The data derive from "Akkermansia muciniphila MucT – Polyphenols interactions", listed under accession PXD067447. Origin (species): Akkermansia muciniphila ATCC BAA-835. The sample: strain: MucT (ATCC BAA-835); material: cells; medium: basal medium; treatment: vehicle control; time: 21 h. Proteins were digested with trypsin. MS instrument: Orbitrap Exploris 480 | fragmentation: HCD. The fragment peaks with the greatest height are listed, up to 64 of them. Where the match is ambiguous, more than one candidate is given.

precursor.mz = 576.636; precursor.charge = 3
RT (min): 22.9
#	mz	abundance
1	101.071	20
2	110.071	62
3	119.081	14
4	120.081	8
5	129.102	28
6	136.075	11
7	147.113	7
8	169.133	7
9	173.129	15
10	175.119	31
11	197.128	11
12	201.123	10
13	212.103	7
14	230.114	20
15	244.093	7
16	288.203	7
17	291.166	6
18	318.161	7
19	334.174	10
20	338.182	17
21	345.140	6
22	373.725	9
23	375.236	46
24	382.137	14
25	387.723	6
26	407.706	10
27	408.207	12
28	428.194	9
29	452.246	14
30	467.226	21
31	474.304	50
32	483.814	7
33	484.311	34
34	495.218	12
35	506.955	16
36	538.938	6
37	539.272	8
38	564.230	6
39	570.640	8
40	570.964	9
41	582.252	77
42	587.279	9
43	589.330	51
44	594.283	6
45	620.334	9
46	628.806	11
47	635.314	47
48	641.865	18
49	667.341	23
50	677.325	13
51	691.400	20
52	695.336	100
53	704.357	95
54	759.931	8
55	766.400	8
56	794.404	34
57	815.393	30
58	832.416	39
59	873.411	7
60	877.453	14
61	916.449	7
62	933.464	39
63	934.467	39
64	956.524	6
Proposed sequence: (+26.02)-LGFKGLAENHPAYER (35%) / none of these (65%)
Neutral mass: 1726.886 Da
Interpreted peaks: b_13-NH3^2 at 704.357 | H immonium at 110.071 | y_5 at 635.314 | y_1 at 175.119 | y_3 at 467.226 | Y immonium at 136.075 | b_2 at 197.128 | y_11^2 at 628.806 | precursor-NH3^3 at 570.964 | F immonium at 120.081 | y_5^2 at 318.161 | a_2 at 169.133 | b_9 at 956.524